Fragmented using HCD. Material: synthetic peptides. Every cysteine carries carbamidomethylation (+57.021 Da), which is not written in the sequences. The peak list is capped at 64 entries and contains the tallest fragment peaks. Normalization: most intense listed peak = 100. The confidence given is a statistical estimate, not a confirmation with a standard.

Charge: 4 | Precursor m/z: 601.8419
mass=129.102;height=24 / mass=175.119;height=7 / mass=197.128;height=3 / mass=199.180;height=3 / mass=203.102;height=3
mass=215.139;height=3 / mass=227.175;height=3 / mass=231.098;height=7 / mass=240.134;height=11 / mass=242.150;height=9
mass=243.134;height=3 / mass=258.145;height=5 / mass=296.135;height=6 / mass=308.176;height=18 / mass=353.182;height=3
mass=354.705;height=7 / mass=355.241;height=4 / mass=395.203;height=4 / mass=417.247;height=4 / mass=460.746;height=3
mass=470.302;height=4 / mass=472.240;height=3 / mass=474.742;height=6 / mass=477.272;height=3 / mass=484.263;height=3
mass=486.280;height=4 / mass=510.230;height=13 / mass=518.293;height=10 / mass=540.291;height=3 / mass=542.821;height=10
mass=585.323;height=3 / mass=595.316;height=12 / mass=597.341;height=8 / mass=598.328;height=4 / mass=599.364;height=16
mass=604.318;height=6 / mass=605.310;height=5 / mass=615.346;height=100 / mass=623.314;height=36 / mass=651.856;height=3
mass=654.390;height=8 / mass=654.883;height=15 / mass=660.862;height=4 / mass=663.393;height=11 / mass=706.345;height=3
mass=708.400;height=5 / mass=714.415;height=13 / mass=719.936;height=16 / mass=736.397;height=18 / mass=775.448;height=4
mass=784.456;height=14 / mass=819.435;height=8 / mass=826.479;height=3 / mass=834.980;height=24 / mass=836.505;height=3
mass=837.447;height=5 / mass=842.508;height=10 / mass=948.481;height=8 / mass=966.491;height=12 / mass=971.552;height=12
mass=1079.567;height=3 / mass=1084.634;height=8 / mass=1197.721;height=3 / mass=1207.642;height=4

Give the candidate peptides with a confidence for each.
ASHVDLLTELQLLEKVPTLER
Match confidence: 99%

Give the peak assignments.
615.346 y5+, 623.314 b6+, 834.980 y14++, 736.397 b7+, 308.176 y5++, 719.936 y12++, 599.364 y10++, 654.883 y11-NH3++, 784.456 y13++, 714.415 y6+, 510.230 b5+, 971.552 y8+, 966.491 b9+, 595.316 b11-H2O++, 240.134 internal EK-H2O, 663.393 y11++, 842.508 y7+, 518.293 y4+, 542.821 y9++, 242.150 internal LQ, 948.481 b9-H2O+, 597.341 b16+++, 819.435 b8-H2O+, 654.390 y11-H2O++, 1084.634 y9+, 175.119 y1+, 231.098 internal TE, 474.742 b9-H2O++, 604.318 b11++, 296.135 b3+, 837.447 b8+, 605.310 b6-H2O+, 258.145 internal EK, 708.400 b13-H2O++, 660.862 b12++, 775.448 y13-H2O++, 395.203 b4+, 417.247 y3+, 486.280 y8++, 1207.642 b11+, 199.180 internal LL-CO, 651.856 b12-H2O++, 215.139 internal LT, 1197.721 y10+, 1079.567 b10+, 540.291 b10++, 227.175 internal LL, 477.272 y8-H2O++, 243.134 internal EL, 472.240 internal TELQ, 203.102 internal TE-CO, 197.128 internal VP

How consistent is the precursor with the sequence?
The error is +0.5 ppm, given a calculated m/z of 601.8416.

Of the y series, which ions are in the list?
y1, y3, y4, y5, y6, y7, y8, y9, y10, y11, y12, y13 and y14.

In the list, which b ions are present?
b3, b4, b5, b6, b7, b8, b9, b10, b11, b12 and b16.